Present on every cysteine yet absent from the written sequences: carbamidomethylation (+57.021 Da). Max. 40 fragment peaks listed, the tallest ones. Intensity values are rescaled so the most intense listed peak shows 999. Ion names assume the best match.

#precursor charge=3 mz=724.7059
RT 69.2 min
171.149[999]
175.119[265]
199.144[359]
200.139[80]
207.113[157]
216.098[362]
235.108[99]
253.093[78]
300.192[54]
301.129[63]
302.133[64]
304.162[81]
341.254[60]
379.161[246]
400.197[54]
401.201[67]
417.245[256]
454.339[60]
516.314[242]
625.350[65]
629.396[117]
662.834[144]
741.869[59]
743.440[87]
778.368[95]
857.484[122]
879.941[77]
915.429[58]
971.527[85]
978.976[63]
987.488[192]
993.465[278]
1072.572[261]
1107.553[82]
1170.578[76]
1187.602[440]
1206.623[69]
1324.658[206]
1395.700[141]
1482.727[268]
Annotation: 171.15 [a2] | 175.12 [y1] | 199.14 [b2] | 216.10 [int(TN)] | 253.09 [int(HD)] | 300.19 [b3] | 304.16 [y2] | 379.16 [int(TNY)] | 417.25 [y3] | 516.31 [y4] | 629.40 [y5] | 662.83 [y11++] | 741.87 [y13++] | 743.44 [y6] | 857.48 [y7] | 879.94 [y15++] | 971.53 [y8] | 978.98 [y17-NH3++] | 987.49 [y17++] | 1072.57 [y9] | 1170.58 [y10-NH3] | 1187.60 [y10] | 1324.66 [y11] | 1395.70 [y12] | 1482.73 [y13]
Sequence: VVTNYLSAHDTNNNLVIER
P(correct): 0.99
PTMs: none
Chemical formula: C93H150N28O32
Precursor error: -0.6 ppm
Cleavages seen: 16 of 18
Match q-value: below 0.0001

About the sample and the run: The analysed material came from Dicentrarchus labrax. Recorded for this sample: material: liver; time: 85 days of feeding. Proteins were proteolysed with trypsin. Instrument used: Q Exactive.